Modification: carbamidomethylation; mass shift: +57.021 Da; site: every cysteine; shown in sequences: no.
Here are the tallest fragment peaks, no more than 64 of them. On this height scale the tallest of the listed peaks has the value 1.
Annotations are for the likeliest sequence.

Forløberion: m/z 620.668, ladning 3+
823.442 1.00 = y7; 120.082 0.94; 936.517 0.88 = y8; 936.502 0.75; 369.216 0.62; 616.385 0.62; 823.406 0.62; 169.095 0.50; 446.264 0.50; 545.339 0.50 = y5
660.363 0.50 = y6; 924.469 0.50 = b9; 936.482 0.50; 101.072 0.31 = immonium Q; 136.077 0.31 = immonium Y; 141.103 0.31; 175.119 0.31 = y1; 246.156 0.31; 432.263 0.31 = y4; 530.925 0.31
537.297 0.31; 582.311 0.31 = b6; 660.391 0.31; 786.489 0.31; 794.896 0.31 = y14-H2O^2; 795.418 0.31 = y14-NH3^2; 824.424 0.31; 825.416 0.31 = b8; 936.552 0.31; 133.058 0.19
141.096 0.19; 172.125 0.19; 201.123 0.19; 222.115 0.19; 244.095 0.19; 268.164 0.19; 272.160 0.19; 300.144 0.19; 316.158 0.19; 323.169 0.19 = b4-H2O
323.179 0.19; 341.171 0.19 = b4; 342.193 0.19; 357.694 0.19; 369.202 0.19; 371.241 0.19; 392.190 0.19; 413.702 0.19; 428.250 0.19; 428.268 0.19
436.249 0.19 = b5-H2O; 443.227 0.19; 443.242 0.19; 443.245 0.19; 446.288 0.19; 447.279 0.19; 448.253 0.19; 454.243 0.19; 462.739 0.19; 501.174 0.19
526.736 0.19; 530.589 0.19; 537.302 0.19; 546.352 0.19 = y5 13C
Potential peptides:
1. (+26)-IGGSLQDQVLYDIGSLR, 70%

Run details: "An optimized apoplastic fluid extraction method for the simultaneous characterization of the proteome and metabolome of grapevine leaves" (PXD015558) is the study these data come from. Organism(s): Vitis vinifera. The sample: material: leaf apoplastic fluid; extract: apoplastic proteins, methanol/ammonium acetate precipitated, in-gel trypsin digest. The digesting enzyme was trypsin. The instrument in this experiment was TripleTOF 6600.